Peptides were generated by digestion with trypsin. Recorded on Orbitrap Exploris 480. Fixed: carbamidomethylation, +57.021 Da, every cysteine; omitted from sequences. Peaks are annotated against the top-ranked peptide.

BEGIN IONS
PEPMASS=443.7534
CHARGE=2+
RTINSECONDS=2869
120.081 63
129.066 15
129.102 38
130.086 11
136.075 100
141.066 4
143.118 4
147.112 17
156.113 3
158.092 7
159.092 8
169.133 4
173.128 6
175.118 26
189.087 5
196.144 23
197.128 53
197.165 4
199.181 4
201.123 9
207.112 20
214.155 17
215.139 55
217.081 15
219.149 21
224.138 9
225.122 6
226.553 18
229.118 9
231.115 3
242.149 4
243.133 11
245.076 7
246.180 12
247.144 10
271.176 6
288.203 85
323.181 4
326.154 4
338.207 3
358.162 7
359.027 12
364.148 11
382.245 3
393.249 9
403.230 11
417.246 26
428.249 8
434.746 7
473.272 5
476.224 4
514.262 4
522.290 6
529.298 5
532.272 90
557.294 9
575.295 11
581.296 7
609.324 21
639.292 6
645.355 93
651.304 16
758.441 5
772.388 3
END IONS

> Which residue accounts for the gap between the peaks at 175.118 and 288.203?
Measured gap 113.085 versus residue mass 113.084: a match to leucine or isoleucine (L/I).

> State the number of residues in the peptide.
A total of 7 residues.

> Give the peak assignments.
- 158.092: y1-17
- 175.118: y1
- 214.155: a2
- 224.138: b2-18
- 225.122: b2-17
- 242.149: b2
- 271.176: y2-17
- 288.203: y2
- 323.181: y5^2
- 338.207: b3-17
- 358.162: internal LDE
- 417.246: y3
- 434.746: precursor-18^2
- 514.262: y4-18
- 532.272: y4
- 581.296: b5-18
- 645.355: y5
- 758.441: y6

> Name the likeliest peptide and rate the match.
QLLDEIR, 0.95

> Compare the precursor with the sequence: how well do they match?
+0.3 ppm, based on a calculated m/z of 443.7533.

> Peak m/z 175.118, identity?
Identity of m/z 175.118: y1 - the last residue (R), charge 1+.

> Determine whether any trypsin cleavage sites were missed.
No missed sites.